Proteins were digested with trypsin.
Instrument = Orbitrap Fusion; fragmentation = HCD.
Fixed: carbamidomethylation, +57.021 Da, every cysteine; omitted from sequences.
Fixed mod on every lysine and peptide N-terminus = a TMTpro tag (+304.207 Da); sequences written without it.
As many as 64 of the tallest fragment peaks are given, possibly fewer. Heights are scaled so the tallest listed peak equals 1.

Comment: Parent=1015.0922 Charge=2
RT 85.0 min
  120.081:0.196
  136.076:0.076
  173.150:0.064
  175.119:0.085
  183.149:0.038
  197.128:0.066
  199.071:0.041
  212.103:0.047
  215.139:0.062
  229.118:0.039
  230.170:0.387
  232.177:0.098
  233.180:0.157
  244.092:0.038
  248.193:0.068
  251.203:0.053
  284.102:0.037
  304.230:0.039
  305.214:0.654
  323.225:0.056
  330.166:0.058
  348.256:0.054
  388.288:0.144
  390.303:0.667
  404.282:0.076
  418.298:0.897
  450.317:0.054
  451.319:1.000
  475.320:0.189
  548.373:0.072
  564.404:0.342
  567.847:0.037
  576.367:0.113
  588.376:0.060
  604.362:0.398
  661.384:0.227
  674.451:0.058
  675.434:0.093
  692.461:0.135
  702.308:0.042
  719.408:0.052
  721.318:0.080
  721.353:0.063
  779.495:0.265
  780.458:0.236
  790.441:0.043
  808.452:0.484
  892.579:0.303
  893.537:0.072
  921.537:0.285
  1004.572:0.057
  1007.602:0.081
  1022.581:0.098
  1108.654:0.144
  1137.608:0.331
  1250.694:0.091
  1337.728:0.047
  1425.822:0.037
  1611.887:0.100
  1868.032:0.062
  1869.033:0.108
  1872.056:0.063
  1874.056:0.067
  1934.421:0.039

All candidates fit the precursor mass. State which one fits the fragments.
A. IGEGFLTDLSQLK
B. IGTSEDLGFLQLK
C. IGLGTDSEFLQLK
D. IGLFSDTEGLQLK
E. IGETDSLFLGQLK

Option A: IGEGFLTDLSQLK.

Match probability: 0.99
What each peak is:
- 120.081: imm F
- 197.128: int(LT-H2O)
- 215.139: int(LT)
- 229.118: int(DL)
- 244.092: int(GEG)
- 305.214: tag ion
- 330.166: int(LTD)
- 390.303: a1
- 418.298: b1
- 451.319: y1
- 475.320: b2
- 564.404: y2
- 576.367: a3
- 604.362: b3
- 661.384: b4
- 674.451: y3-H2O
- 675.434: y3-NH3
- 692.461: y3
- 779.495: y4
- 780.458: a5
- 790.441: b5-H2O
- 808.452: b5
- 892.579: y5
- 893.537: a6
- 921.537: b6
- 1004.572: b7-H2O
- 1007.602: y6
- 1022.581: b7
- 1108.654: y7
- 1137.608: b8
- 1250.694: b9
- 1337.728: b10
- 1425.822: y10
- 1611.887: y12